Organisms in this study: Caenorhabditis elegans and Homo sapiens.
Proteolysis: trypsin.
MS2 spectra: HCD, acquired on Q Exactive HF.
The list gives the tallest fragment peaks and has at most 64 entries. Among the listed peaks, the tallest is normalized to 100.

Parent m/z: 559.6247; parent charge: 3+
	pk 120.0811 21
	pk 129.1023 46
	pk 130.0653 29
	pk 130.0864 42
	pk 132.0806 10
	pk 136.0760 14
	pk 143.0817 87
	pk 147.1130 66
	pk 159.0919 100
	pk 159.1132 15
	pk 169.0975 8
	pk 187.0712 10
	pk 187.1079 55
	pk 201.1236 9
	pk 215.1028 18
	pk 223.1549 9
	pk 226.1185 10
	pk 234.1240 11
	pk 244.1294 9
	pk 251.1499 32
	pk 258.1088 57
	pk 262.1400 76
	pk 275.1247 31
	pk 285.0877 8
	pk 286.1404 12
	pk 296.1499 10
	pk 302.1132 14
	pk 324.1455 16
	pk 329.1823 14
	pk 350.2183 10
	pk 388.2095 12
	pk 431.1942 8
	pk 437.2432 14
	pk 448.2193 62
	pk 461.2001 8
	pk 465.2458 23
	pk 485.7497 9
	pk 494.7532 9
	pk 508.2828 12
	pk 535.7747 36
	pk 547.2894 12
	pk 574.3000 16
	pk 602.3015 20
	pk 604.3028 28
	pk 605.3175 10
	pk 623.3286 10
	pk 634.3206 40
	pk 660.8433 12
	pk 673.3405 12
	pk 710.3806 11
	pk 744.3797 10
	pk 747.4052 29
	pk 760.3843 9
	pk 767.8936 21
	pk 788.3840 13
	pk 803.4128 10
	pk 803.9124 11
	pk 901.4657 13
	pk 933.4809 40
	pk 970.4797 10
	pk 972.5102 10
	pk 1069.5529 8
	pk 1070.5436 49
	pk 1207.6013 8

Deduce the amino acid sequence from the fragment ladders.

The precursor sits at m/z 559.6247 with charge 3+, so the neutral mass is 1675.852 Da.

With water plus a proton (19.018) as the starting point, the y ladder from the C-terminus reads:
y1 147.1130: +128.0952 = K
y2 262.1400: +115.0270 = D
y3 448.2193: +186.0793 = W
y4 547.2894: +99.0701 = V
y5 634.3206: +87.0312 = S
y6 747.4052: +113.0846 = L/I
y7 933.4809: +186.0757 = W
y8 1070.5436: +137.0627 = H
y9 1207.6013: +137.0577 = H
Interval from the last y ion to the full peptide (MH+): 469.26 = a gap (residues unknown)

The b series is read from the N-terminus and starts from a proton (1.007):
b2 143.0817: +142.0744 = maybe A + A
b3 258.1088: +115.0271 = D
b 744.3797: +486.2709 = a gap (residues unknown)

The complement of y 1207.6013 lies 212.16 from b 258.1088: a mass that would fit L/I + V

These singly charged ions give only part of the sequence: {142.0744}D{212.16}HHWLSVWDK. L = Leu or Ile.

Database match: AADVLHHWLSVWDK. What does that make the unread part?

AA weighs 142.074, for the gap of 142.0744.
VL weighs 212.152, for the gap of 212.16.
Peptide mass: 1675.847 Da (calculated).

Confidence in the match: 0.99
Ions assigned:
ion	m/z
y1-H2O	129.1023
y1-NH3	130.0864
b2	143.0817
y1	147.1130
Imm-W	159.0919
internal SV-CO	159.1132
internal SV-H2O	169.0975
internal AD	187.0712
internal SV	187.1079
internal LS	201.1236
internal DV	215.1028
internal LH-CO	223.1549
y2-H2O	244.1294
internal LH	251.1499
b3	258.1088
y2	262.1400
internal HH	275.1247
internal ADV	286.1404
internal HW-CO	296.1499
internal WD	302.1132
internal HW	324.1455
internal VLH	350.2183
internal LHH	388.2095
y3-NH3	431.1942
y3	448.2193
internal DVLH	465.2458
y8++	535.7747
y4	547.2894
y9++	604.3028
y5	634.3206
y10++	660.8433
y11++	710.3806
b7	744.3797
y6	747.4052
y12++	767.8936
y13++	803.4128
y13++ M+1	803.9124
y7	933.4809
y8	1070.5436
y9	1207.6013